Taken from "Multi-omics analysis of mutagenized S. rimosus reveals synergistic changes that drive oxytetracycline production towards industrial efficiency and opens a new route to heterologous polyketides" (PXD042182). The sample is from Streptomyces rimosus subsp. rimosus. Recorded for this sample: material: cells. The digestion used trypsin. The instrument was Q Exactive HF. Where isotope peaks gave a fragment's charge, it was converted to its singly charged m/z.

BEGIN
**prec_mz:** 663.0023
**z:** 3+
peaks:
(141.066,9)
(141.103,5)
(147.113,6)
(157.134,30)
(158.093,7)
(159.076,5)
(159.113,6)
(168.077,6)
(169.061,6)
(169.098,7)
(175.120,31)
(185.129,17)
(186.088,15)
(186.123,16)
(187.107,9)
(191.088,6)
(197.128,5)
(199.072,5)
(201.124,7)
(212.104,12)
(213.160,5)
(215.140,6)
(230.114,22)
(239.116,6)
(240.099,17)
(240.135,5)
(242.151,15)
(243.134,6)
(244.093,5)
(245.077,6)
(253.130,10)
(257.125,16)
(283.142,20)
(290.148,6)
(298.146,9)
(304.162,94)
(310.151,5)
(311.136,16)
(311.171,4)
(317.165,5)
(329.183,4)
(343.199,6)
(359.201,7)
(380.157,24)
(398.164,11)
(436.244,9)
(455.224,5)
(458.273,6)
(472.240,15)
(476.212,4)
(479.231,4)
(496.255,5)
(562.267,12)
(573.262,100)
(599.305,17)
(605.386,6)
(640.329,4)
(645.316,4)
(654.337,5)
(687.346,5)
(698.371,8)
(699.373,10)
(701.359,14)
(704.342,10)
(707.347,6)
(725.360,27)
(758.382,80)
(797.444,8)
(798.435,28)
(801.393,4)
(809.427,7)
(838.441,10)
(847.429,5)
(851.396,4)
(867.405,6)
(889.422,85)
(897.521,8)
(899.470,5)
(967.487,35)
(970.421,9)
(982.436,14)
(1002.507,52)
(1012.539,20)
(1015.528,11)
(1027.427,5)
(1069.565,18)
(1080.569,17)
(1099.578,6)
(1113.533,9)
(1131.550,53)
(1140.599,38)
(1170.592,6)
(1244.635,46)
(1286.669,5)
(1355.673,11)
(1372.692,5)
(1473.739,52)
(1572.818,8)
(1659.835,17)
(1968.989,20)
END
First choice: QGAASVTQLEIMGKPGDER - 99%
Mods: none | Theoretical neutral mass: 1985.9840 Da | Precursor error: +0.5 ppm | Matched intensity: 67% | Taxon: Streptomyces rimosus | Measured neutral mass: 1985.985 Da
Annotated peaks:
* 573.262 = y5
* 304.162 = y2
* 889.422 = y8
* 758.382 = y7
* 1131.550 = y10
* 1002.507 = y9
* 1473.739 = y13
* 1244.635 = y11
* 967.487 = b10-H2O
* 175.120 = y1
* 725.360 = b8-H2O
* 230.114 = int. TQ
* 1080.569 = b11-H2O
* 240.099 = b3-NH3
* 1659.835 = y15
* 186.123 = int. GK
* 311.136 = b4-NH3
* 257.125 = b3
* 242.151 = int. QL
* 186.088 = b2
* 472.240 = int. TQLE
* 701.359 = y6
* 212.104 = int. TQ-H2O
* 398.164 = b5-NH3
* 1355.673 = y12-NH3
* 838.441 = b9-H2O
* 141.066 = int. AS-H2O
* 187.107 = int. SV
* 1113.533 = y10-H2O
* 1572.818 = y14
* 169.098 = int. SV-H2O
* 201.124 = int. VT
* 158.093 = a2
* 243.134 = int. LE
* 215.140 = int. LE-CO
* 169.061 = b2-NH3
* 159.113 = int. SV-CO
* 245.077 = int. DE
* 168.077 = b2-H2O
* 239.116 = b3-H2O
* 343.199 = int. TQL
* 1372.692 = y12
* 159.076 = int. AS
* 496.255 = b6-H2O
* 317.165 = int. MGK
* 310.151 = b4-H2O
* 311.171 = int. VTQ-H2O
* 476.212 = y4
* 329.183 = int. VTQ